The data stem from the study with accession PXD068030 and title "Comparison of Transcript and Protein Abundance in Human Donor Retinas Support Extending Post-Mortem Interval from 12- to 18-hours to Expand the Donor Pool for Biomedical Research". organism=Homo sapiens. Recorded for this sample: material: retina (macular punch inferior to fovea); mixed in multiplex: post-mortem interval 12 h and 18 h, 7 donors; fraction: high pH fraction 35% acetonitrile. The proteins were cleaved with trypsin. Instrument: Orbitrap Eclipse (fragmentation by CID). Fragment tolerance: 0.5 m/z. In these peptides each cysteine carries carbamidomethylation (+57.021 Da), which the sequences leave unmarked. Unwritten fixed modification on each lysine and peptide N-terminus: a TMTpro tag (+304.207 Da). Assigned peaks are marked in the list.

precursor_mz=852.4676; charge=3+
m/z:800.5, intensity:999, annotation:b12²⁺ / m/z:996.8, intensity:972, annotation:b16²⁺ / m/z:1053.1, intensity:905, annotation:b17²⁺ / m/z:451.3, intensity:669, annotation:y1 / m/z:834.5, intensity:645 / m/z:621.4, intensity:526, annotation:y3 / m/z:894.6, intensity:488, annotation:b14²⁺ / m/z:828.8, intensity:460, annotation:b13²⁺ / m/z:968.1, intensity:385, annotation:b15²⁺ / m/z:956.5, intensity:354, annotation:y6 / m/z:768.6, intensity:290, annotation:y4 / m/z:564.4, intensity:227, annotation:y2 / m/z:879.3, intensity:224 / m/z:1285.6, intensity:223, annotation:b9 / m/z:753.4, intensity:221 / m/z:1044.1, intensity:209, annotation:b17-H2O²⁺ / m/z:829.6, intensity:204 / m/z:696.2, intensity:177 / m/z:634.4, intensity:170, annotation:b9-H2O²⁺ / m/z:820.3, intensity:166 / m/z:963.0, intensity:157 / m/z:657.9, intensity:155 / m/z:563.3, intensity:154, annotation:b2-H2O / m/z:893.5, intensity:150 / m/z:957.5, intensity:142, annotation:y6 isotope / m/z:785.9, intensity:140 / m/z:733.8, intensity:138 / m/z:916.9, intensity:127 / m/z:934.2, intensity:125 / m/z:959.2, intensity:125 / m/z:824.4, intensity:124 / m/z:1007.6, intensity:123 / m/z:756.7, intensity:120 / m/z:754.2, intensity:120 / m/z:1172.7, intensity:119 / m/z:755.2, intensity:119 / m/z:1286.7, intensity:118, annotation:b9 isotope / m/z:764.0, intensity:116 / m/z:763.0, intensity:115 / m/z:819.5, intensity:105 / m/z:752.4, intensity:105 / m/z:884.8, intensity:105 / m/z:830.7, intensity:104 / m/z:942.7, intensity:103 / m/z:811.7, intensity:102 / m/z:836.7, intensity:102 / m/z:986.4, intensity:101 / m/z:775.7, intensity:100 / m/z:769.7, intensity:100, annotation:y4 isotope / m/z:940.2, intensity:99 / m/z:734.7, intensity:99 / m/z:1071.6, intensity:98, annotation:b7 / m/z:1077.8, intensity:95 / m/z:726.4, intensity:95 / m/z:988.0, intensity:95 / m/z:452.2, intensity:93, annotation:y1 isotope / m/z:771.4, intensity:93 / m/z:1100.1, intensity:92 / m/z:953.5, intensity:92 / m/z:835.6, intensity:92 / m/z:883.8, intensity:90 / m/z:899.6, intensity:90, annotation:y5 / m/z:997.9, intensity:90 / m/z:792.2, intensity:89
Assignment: EFQGGTFTISNLGMFGIK, 0.99
Modifications: only the fixed ones; Theoretical neutral mass: 2554.3751 Da; Precursor error: +2.3 ppm; Intensity explained: 57%; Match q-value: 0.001; Species: Homo sapiens; Observed mass: 2554.381 Da; Termini: one end was not made by the enzyme; Order not fixed by the main ion series: E1-F7, T8-I9, S10-L12